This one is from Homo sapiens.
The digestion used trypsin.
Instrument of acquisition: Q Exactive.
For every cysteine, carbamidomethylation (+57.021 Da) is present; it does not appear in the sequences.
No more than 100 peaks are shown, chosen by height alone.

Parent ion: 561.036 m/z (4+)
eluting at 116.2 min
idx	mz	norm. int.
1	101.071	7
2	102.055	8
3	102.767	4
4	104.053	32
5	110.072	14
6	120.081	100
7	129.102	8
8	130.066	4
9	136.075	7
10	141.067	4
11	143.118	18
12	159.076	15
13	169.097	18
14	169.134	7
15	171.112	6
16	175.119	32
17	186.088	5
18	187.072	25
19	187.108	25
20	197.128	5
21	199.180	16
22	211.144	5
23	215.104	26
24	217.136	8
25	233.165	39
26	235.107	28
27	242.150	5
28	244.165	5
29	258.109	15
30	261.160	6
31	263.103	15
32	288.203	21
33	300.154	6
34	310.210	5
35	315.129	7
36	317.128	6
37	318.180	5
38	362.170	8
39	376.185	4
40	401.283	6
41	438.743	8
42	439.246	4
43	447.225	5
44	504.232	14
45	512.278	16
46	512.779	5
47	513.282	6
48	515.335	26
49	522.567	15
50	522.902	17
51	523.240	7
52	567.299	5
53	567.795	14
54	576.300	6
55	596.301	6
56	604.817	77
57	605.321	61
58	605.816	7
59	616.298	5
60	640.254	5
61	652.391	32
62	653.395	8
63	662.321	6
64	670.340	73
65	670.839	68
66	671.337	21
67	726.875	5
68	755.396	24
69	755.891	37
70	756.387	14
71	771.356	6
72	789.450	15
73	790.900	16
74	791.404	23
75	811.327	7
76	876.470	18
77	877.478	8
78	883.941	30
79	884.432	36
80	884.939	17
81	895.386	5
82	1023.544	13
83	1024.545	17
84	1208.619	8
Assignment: VDFLGEAGIMGQFSHHNIIR
How sure: high
Alternative assignments: none in contention
Elemental formula: C100H153N29O28S
Monoisotopic mass: 2240.1161 Da
Intensity explained: 82%
Bonds covered: 17 of 19
Protein's organism: Homo sapiens
Measured neutral mass: 2240.115 Da
Assignments: 175.12 y1, 288.20 y2, 401.28 y3, 515.34 y4, 652.39 y5, 789.45 y6, 876.47 y7, 438.74 y7++, 1023.54 y8, 512.28 y8++, 576.30 y9++, 1208.62 y10, 604.82 y10++, 670.34 y11++, 447.23 y11+++, 726.88 y12++, 755.40 y13++, 790.90 y14++, 883.94 y16++, 215.10 b2, 362.17 b3, 318.18 y5-NH3++, 567.30 y9-H2O++, 567.80 y9-NH3++, 596.30 y10-NH3++, 771.36 b8-H2O, 187.11 a2, 143.12 internal LG-CO, 159.08 internal GE-CO, 171.11 internal LG, 186.09 internal GQ, 187.07 internal GE, 233.17 internal FL-CO, 235.11 internal FS, 242.15 internal AGI, 258.11 internal GEA, 261.16 internal FL, 263.10 internal DF, 300.15 internal LGE, 315.13 internal GEAG, 317.13 internal MGQ, 376.19 internal DFL, 101.07 Q immonium, 102.06 E immonium, 104.05 M immonium, 110.07 H immonium, 120.08 F immonium, 439.25 y7++ isotope, 512.78 y8++ isotope, 513.28 y8++ 2nd isotope, 605.32 y10++ isotope, 653.40 y5 isotope, 670.84 y11++ isotope, 671.34 y11++ 2nd isotope, 755.89 y13++ isotope, 756.39 y13++ 2nd isotope, 791.40 y14++ isotope, 877.48 y7 isotope